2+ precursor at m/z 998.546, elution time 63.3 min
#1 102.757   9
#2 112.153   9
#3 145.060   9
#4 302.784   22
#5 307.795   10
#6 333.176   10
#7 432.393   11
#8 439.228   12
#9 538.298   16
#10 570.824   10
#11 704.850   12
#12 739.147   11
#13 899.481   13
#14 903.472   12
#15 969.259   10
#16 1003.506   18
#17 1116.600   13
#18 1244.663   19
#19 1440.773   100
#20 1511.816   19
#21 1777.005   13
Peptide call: VVGTQAPVQLGSLRAADGKE
Probability correct: 0.90
Calculated mass: 1995.0749 Da
Matched intensity: 61%
Bond coverage: 7 of 19
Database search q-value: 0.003
Residues whose order the peaks leave open: G3-Q5, P7-V8, G11-D17, G18-E20
What each peak is:
y3 333.176
y10 1003.506
y11 1116.600
y12 1244.663
y14 1440.773
y15 1511.816
y18++ 899.481
b6-H2O 538.298
GS internal 145.060

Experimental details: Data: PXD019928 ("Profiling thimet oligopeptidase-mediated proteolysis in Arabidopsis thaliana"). Taxonomy: Arabidopsis thaliana. Protease used: trypsin. Measured on Q Exactive HF-X.